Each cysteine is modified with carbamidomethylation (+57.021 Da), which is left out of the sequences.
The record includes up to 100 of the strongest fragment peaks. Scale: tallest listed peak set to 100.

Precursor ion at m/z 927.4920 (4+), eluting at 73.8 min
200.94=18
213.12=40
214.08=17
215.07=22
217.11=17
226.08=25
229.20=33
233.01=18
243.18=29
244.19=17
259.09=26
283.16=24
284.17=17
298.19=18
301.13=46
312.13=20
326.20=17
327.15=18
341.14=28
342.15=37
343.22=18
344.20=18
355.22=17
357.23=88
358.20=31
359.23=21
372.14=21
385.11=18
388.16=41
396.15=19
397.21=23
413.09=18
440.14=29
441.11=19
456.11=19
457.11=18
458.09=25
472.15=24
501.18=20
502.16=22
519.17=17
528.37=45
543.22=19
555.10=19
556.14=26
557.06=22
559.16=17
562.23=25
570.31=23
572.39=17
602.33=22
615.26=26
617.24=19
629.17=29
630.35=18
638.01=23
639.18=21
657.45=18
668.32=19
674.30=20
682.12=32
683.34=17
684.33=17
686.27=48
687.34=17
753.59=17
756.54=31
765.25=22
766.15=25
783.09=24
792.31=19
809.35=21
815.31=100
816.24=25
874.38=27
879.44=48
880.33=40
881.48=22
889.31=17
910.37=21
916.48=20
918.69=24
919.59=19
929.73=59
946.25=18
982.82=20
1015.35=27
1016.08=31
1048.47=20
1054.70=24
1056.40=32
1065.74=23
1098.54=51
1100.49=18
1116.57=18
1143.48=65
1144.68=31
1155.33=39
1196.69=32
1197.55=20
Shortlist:
1. SAVTESVLESIISPVTMSEFLEEYWPVKPLVAR (confidence 90%)
Molecular formula: C170H268N38O52S | Calculated mass: 3705.9216 Da | Mass error: +4.7 ppm | Backbone bonds with an ion: 5 of 32 | Protein match: Uncharacterized protein YxbC (yxbC, P46327) | Protein positions: 2-34 | Neutral mass: 3705.939 Da
Peak labels:
- 341.14: b(4)-H2O
- 674.30: b(7)
- 879.44: y(8)
- 916.48: b(9) or b(18)²⁺
- 1054.70: b(20)²⁺
- 1065.74: y(9)
- 1098.54: y(18)²⁺ or b(11)-H2O
- 1116.57: b(11)

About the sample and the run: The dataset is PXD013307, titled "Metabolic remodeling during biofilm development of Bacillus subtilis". The sample originates from Bacillus subtilis subsp. subtilis NCIB 3610 = ATCC 6051 = DSM 10. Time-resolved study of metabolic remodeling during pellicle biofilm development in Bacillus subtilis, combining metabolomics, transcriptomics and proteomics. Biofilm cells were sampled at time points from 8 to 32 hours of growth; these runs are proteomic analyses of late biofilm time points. Sample details: strain: NCIB 3610; material: pellicle biofilm cells; time: 28 h. The protease used was trypsin. Precursor fragmentation: HCD. Expect fragment mass errors of up to 0.5 m/z.